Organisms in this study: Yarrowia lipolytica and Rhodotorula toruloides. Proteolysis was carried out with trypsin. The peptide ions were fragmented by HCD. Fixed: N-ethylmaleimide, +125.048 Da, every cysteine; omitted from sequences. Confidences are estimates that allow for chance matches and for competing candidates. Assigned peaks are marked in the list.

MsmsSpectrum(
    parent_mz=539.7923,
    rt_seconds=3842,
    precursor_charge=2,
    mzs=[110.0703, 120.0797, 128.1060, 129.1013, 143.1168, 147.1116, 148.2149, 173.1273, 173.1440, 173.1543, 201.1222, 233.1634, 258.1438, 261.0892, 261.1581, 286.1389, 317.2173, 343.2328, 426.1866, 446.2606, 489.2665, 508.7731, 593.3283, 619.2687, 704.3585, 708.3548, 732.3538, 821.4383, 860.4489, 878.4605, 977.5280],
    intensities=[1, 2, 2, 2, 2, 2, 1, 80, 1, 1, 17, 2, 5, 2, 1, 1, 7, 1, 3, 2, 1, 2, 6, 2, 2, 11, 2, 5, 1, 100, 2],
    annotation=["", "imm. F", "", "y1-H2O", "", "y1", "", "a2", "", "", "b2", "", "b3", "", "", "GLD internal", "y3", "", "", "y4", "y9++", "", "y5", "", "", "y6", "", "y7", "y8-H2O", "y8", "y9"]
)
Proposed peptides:
  TVGLDFEGLK, probability 99%
Formula: C49H79N11O16
Calculated monoisotopic mass: 1077.5706 Da
Bond coverage: 8 of 9
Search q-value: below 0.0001
Cleavage: one end was not made by the enzyme